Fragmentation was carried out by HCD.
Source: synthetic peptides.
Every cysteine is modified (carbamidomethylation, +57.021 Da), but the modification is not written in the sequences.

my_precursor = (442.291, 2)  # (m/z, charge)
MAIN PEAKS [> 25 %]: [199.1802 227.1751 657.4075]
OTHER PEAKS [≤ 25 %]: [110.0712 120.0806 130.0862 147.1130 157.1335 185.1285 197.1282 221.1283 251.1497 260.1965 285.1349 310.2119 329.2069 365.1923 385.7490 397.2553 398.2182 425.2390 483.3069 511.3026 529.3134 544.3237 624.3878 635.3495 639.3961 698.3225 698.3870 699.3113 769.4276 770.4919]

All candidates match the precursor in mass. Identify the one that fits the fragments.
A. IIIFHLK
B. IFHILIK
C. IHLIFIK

Answer A: IIIFHLK. Ion matches (b and y): 10 for A, 7 for B and 6 for C.

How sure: 99%
Identified fragments: 110.0712 immonium H; 120.0806 immonium F; 130.0862 y1-17; 147.1130 y1; 199.1802 a2; 227.1751 b2; 251.1497 int HL; 260.1965 y2; 285.1349 int FH; 329.2069 y5(2+); 385.7490 y6(2+); 397.2553 y3; 398.2182 int IFH; 511.3026 int IIFH; 544.3237 y4; 624.3878 b5; 657.4075 y5; 770.4919 y6